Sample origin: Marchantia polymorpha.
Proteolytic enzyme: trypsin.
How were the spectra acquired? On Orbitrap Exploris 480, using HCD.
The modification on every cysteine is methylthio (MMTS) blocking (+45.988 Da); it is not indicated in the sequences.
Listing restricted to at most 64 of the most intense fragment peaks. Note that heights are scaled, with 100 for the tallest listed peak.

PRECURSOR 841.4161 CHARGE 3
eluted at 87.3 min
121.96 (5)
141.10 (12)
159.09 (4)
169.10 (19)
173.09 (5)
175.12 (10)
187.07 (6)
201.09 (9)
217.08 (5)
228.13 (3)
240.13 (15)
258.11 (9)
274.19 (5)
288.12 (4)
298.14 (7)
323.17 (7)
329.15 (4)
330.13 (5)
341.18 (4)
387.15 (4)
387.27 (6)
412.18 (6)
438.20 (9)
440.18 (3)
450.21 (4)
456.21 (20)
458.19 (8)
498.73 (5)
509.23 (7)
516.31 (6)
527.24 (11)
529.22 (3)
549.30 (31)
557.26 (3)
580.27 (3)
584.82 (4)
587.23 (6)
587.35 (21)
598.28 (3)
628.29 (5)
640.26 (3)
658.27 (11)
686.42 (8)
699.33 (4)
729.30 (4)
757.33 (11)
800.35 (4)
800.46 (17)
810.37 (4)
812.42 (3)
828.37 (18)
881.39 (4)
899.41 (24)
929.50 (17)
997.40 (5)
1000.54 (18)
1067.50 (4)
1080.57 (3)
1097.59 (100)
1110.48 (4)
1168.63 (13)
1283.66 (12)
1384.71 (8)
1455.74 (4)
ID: AEGAEEAVAAPAATDAPAENVAEIVR 0.99
Modified residues: none; Molecular formula: C106H172N30O41; Calculated monoisotopic mass: 2521.2296 Da; Bonds covered: 23 of 25; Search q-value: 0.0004; From protein: Acyl carrier protein (AXG93_4697s1140, A0A176VNJ3); Position in protein: 38-63; Organism: Marchantia polymorpha; Precursor neutral mass: 2521.226 Da; Cleavage: one end was not made by the enzyme; Stretches of unproven order: A1-E2, P11-A12
Identified fragments:
y1 +R: 175.12
y2 +V: 274.19
y3 +I: 387.27
y4 +E: 516.31
y5 +A: 587.35
y6 +V: 686.42
y7 +N: 800.46
y8 +E: 929.50
y9 +A: 1000.54
y10 +P: 1097.59
y10^2: 549.30
y11 +A: 1168.63
y11^2: 584.82
y12 +D: 1283.66
y13 +T: 1384.71
y14 +A: 1455.74
y16^2 +PA: 812.42
b2 +AE: 201.09
b3 +G: 258.11
b4 +A: 329.15
b5 +E: 458.19
b6 +E: 587.23
b7 +A: 658.27
b8 +V: 757.33
b9 +A: 828.37
b10 +A: 899.41
b12 +PA: 1067.50
y10-NH3: 1080.57
b5-H2O: 440.18
b7-H2O: 640.26
b9-H2O: 810.37
b10-H2O: 881.39
a2: 173.09
int. AP-CO: 141.10
int. AP: 169.10
int. EG: 187.07
int. TD: 217.08
int. AAP: 240.13
int. ATD: 288.12
int. PAE: 298.14
int. AEE: 330.13
int. PAAT: 341.18
int. EGAE: 387.15
int. PAEN: 412.18
int. PAATD: 456.21
int. PAATDA: 527.24